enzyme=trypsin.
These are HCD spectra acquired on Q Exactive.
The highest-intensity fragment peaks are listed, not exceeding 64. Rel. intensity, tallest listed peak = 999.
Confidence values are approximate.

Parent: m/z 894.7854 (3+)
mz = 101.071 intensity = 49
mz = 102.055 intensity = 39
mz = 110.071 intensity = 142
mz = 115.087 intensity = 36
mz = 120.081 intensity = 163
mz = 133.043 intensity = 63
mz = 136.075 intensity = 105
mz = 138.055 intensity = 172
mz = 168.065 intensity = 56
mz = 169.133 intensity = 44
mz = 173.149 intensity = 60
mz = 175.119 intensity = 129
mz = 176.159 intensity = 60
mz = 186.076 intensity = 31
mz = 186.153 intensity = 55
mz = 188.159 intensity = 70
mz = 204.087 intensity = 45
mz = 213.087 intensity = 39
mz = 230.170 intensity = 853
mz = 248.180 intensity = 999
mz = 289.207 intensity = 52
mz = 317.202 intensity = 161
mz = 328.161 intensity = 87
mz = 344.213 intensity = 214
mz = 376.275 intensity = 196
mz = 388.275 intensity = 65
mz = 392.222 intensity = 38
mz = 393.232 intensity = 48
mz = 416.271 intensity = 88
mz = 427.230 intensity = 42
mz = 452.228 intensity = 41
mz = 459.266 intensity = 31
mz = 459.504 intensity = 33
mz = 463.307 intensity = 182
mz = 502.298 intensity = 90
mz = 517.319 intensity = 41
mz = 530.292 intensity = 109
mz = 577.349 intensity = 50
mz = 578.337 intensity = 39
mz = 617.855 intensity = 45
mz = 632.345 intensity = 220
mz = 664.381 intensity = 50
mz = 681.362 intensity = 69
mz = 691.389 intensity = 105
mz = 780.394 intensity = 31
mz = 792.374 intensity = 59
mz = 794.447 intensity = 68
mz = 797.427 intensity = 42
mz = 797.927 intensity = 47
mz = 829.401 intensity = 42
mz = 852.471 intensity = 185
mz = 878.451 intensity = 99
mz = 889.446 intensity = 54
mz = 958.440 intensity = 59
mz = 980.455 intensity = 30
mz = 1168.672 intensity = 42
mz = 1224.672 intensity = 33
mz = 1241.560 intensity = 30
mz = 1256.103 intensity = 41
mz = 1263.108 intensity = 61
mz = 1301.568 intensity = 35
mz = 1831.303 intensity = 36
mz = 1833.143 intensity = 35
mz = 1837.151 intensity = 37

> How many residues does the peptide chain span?
The peptide has 17 residues.

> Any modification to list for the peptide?
Yes, it carries a TMT 6/10/11-plex tag on the N-terminus, a TMT 6/10/11-plex tag on K12 and a TMT 6/10/11-plex tag on K17.

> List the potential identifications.
1. [+229.1629]-NWPSDEMPDFPK[+229.1629]SDDSK[+229.1629] (99%)

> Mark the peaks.
imm. E: 102.055
imm. F: 120.081
cleaved tag: 230.170
b1: 344.213
y1: 376.275
y2: 463.307
a2: 502.298
b2: 530.292
y3: 578.337
y7++: 617.855
y8++: 691.389
y5: 780.394
y10++: 797.427
y10++ isotope: 797.927
b5: 829.401
b6: 958.440
b9: 1301.568

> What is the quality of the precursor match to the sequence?
Against the calculated m/z of 894.7823, the error is +3.4 ppm.

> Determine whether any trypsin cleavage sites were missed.
Yes; the enzyme missed 1, after K12.

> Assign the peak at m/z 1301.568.
m/z 1301.568, ion b9, the first 9 residues (NWPSDEMPD), charge 1+.

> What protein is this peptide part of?
Rho GTPase-activating protein 1 (Arhgap1, Q5FWK3), residues 32 to 48.